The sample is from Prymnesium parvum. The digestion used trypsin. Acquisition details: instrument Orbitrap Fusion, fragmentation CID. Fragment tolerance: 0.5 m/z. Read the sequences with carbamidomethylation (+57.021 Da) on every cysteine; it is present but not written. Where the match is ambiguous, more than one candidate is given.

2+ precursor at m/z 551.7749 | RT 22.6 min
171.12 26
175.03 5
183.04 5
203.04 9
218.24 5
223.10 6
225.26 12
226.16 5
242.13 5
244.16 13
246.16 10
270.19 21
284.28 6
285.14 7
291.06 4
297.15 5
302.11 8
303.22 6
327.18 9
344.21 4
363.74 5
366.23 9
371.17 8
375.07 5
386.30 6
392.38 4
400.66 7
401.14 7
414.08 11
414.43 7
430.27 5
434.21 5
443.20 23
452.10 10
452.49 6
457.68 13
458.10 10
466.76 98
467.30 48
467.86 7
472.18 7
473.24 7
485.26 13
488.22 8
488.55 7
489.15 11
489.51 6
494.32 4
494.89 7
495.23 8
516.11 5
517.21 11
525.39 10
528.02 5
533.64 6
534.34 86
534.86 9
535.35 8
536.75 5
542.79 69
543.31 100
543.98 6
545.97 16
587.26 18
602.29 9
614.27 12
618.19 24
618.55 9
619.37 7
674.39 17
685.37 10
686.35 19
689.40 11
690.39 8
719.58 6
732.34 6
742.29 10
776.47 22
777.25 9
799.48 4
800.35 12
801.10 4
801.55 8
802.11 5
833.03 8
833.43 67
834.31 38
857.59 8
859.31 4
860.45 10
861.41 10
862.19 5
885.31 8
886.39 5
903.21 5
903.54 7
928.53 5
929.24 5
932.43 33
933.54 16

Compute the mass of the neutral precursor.
1101.535 Da, obtained as 2 × (m/z − 1.00728).

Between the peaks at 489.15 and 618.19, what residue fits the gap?
A gap of 129.04 fits glutamate (E), residue mass 129.04.

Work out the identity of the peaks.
[(175.03, "y1 +R"), (246.16, "y2 +A"), (489.15, "y4 +NE"), (618.19, "y5 +E"), (689.40, "y6 +A"), (776.47, "y7 +S"), (833.43, "y8 +G"), (932.43, "y9 +V"), (466.76, "y9^2+"), (171.12, "b2 +AV"), (270.19, "b3 +V"), (327.18, "b4 +G"), (485.26, "b6 +SA"), (614.27, "b7 +E"), (928.53, "b10 +NEA"), (472.18, "y4-17"), (242.13, "a3"), (542.79, "prec-18^2+"), (834.31, "y8 M+1"), (933.54, "y9 M+1")]

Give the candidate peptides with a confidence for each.
AVVGSAENEAR
Chance of being right: 0.99

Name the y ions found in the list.
y1, y2, y4, y5, y6, y7, y8 and y9.

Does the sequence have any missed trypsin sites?
There are none.

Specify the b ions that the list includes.
b2, b3, b4, b6, b7 and b10.